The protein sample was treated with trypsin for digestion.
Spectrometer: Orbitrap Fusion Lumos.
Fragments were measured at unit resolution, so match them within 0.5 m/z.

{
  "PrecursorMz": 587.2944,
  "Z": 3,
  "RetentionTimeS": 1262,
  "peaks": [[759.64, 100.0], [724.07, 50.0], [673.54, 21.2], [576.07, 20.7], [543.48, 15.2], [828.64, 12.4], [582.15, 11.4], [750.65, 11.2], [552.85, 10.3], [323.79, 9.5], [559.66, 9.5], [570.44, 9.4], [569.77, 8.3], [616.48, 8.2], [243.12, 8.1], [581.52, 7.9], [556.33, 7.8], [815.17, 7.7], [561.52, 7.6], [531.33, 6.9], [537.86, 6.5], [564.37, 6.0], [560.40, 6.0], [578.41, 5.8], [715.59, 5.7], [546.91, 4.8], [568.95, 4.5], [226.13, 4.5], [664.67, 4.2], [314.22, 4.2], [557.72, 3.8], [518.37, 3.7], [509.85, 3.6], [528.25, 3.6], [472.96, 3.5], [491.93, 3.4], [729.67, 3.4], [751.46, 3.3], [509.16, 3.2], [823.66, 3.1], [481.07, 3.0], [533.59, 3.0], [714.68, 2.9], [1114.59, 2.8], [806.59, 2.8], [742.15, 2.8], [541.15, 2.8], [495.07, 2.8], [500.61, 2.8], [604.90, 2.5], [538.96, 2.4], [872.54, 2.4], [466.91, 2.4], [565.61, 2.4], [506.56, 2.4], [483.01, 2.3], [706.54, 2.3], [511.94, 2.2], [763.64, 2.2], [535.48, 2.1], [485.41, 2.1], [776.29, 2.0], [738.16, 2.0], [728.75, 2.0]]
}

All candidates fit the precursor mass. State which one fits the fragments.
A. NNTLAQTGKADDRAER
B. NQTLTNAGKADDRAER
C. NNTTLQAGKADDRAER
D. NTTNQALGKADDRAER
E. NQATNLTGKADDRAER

Candidate E, NQATNLTGKADDRAER. Matched b and y fragment ions: 11 for A, 11 for B, 10 for C, 11 for D and 16 for E.

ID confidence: 99%
Peaks accounted for:
- y14++, 759.64
- y13++, 724.07
- y12++, 673.54
- y15-H2O+++, 543.48
- y14-H2O++, 750.65
- y5++, 323.79
- y10++, 559.66
- y11++, 616.48
- b2+, 243.12
- y4+, 531.33
- b2-NH3+, 226.13
- b3+, 314.22
- y15++, 823.66
- b11+, 1114.59